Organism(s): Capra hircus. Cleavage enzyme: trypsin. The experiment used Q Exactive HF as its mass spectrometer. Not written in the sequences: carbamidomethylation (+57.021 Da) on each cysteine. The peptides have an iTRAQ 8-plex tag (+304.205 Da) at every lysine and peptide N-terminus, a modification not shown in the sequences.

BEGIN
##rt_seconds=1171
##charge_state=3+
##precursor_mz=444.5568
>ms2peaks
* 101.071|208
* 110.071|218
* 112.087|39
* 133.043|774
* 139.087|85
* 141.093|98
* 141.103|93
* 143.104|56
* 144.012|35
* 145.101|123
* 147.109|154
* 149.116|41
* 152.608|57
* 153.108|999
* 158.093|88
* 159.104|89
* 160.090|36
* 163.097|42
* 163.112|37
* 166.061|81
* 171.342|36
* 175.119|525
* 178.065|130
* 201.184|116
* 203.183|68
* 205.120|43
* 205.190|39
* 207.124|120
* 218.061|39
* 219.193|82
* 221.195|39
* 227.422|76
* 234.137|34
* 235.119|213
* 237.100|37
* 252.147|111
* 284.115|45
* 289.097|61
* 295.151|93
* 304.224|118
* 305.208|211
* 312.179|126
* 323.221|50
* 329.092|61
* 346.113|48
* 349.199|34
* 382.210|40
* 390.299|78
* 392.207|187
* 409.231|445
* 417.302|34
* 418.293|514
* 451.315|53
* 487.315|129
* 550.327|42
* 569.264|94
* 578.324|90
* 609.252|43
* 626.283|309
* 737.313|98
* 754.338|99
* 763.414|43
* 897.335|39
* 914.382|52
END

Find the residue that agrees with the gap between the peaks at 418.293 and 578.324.
That is a gap of 160.031, so it matches cysteine (C) with carbamidomethylation (residue mass 160.031).

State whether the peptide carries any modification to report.
The answer is no.

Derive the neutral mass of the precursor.
By the relation M = (m/z − 1.00728) × 3, M is 1330.649 Da.

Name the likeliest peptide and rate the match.
ICQGCPHR
Probability correct: 99%

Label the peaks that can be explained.
| m/z | ion |
|---|---|
| 175.119 | y1 |
| 312.179 | y2 |
| 409.231 | y3 |
| 205.120 | y3++ |
| 569.264 | y4 |
| 626.283 | y5 |
| 754.338 | y6 |
| 914.382 | y7 |
| 418.293 | b1 |
| 578.324 | b2 |
| 763.414 | b4 |
| 158.093 | y1-NH3 |
| 295.151 | y2-NH3 |
| 392.207 | y3-NH3 |
| 609.252 | y5-NH3 |
| 737.313 | y6-NH3 |
| 897.335 | y7-NH3 |
| 390.299 | a1 |
| 550.327 | a2 |
| 101.071 | imm(Q) |
| 110.071 | imm(H) |
| 112.087 | imm(R-NH3) |
| 133.043 | imm(C(cam)) |